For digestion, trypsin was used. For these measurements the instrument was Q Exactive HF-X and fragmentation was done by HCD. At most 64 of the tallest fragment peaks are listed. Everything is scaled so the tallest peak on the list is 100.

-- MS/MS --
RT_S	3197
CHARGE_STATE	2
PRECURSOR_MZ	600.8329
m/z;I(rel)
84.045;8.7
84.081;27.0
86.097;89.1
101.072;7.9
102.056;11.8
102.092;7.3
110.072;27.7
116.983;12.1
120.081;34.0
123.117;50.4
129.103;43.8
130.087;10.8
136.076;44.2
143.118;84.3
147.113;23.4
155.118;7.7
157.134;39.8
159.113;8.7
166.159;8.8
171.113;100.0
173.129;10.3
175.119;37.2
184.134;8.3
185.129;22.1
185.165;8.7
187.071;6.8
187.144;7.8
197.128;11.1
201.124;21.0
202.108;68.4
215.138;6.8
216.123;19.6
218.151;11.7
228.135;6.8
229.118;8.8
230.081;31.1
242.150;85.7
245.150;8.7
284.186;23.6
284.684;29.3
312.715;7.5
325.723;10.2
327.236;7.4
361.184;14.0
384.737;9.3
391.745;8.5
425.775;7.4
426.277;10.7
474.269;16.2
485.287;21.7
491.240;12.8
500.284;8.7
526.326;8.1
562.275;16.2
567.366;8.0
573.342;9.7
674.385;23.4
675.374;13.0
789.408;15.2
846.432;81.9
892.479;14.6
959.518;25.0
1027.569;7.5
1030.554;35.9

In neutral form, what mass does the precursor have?
It comes to 1199.651 Da, via (m/z − 1.00728) × 2.

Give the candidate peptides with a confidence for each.
AVALGDTVIGER (0.99)

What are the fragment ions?
imm(E-H2O) at 84.045 | imm(L/I) at 86.097 | imm(E) at 102.056 | a2 at 143.118 | internal AL-CO at 157.134 | b2 at 171.113 | internal TV-CO at 173.129 | y1 at 175.119 | internal AL at 185.129 | internal GE at 187.071 | internal TV at 201.124 | b3 at 242.150 | y3 at 361.184 | y4 at 474.269 | y5 at 573.342 | y6 at 674.385 | y7 at 789.408 | y8 at 846.432 | y9 at 959.518 | y10 at 1030.554

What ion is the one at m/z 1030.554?
You are looking at y10 at m/z 1030.554, which corresponds to the last 10 residues (ALGDTVIGER), charge 1+.

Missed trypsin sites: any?
No missed cleavages.

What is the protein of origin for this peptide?
CRAL-TRIO domain-containing protein (Esi_0188_0023, D7FPB8), residues 843 to 854.

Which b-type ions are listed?
b2 and b3.